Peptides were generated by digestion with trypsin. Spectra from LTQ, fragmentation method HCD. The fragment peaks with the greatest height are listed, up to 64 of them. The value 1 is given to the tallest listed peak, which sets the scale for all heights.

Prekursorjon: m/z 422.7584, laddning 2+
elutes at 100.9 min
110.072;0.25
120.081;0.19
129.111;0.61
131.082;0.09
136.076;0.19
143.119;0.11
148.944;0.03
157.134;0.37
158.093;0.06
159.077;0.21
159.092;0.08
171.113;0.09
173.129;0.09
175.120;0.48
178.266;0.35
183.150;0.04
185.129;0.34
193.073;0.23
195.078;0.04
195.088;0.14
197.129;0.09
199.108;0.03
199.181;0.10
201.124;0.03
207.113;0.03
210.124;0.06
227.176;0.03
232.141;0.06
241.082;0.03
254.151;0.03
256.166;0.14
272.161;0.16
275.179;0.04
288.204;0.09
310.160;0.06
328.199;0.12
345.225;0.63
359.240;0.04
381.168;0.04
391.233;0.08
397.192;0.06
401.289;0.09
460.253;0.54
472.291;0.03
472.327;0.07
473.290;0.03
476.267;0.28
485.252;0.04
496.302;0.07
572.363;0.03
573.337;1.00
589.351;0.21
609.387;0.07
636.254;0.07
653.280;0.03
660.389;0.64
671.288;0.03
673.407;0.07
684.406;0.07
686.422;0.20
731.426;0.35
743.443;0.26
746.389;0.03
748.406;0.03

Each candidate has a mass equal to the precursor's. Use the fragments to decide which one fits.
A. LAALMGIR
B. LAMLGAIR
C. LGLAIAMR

LAALMGIR, option A.

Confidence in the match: secure, 99%
Marked peaks: y1 = 175.12, y2 = 288.20, y3 = 345.23, y4 = 476.27, y5 = 589.35, y6 = 660.39, y7 = 731.43, b2 = 185.13, b3 = 256.17, y1-NH3 = 158.09, y3-NH3 = 328.20, a2 = 157.13